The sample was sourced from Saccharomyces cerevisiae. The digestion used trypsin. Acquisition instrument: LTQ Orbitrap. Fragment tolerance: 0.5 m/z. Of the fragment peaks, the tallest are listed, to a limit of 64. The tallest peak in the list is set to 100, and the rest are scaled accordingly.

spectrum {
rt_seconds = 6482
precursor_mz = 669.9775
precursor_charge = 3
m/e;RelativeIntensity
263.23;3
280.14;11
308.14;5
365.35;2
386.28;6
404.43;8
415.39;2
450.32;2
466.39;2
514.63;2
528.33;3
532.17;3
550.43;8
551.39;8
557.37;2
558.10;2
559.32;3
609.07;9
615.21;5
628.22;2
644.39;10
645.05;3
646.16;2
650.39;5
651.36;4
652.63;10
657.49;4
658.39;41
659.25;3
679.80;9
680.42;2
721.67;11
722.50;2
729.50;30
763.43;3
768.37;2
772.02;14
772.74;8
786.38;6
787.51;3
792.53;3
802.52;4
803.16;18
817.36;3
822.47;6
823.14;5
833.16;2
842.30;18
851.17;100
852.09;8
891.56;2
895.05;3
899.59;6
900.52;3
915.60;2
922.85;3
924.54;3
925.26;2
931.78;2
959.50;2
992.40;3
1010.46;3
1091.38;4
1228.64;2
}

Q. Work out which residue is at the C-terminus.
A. K (lysine).

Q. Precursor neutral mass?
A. It is 2006.911 Da, since (m/z − 1.00728) × 3 gives that value.

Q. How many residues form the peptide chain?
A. A total of 17 residues.

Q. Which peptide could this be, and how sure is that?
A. C(cam)FGTTNVDDVIEEIMHK (near certain, 99%)

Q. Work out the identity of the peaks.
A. y(15)++ (851.17) | y(15)-H2O++ or y(15)-NH3++ (842.30) | y(13)++ (772.02) | y(12)++ (721.67) | a(2) (280.14) | y(6) (786.38) | y(7) (899.59) | y(14)++ (822.47) | b(2) (308.14) | y(5) (657.49) | b(9)-H2O (992.40) | y(16)++ (924.54) | b(9) (1010.46) | y(6) 13C (787.51) | y(4) (528.33) | y(7) 13C (900.52) | y(6)-H2O (768.37) | y(10) (1228.64) | y(3) (415.39) | y(9)++ (557.37) | b(4) (466.39)

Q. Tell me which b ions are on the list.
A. b2, b4 and b9.

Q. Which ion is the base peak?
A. The ion y(15)++ gives the peak at m/z 851.17; it corresponds to the last 15 residues (GTTNVDDVIEEIMHK), charge 2+.

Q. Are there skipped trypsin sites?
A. No missed cleavages.

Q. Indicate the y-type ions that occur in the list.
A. y3, y4, y5, y6, y7, y9, y10, y12, y13, y14, y15 and y16.